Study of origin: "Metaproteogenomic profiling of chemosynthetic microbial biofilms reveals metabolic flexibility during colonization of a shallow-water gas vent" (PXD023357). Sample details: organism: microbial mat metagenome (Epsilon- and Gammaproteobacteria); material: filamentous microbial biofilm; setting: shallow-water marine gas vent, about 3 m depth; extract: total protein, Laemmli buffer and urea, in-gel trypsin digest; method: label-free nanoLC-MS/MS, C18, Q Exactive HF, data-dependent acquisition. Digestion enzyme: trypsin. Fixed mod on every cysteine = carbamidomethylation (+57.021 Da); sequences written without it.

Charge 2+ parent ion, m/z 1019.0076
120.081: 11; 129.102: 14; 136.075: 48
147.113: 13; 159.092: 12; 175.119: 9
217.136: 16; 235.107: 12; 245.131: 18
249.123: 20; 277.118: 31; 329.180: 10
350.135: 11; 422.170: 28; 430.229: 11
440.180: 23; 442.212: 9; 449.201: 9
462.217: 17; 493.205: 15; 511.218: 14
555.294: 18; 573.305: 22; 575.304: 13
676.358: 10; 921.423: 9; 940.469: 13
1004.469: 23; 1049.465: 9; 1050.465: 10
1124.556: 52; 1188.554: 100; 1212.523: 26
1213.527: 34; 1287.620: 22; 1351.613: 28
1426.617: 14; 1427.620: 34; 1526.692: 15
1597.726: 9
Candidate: MLIGSALYPSPANM(+15.99)EDAIK - 0.90
Formula: C89H145N21O29S2 | Calculated monoisotopic mass: 2035.9959 Da | Precursor error: +2.4 ppm | Cleavages seen: 7 of 18 | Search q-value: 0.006 | Neutral mass: 2036.001 Da
Assigned peaks:
y1-H2O 129.102
Y immonium 136.075
y1 147.113
a2 217.136
b2 245.131
int. IGSA 329.180
b6-H2O 555.294
b6 573.305
y5 575.304
y9-CH4SO 940.469
y9 1004.469
y11-CH4SO 1124.556
y11 1188.554
y12-CH4SO 1287.620
y12 1351.613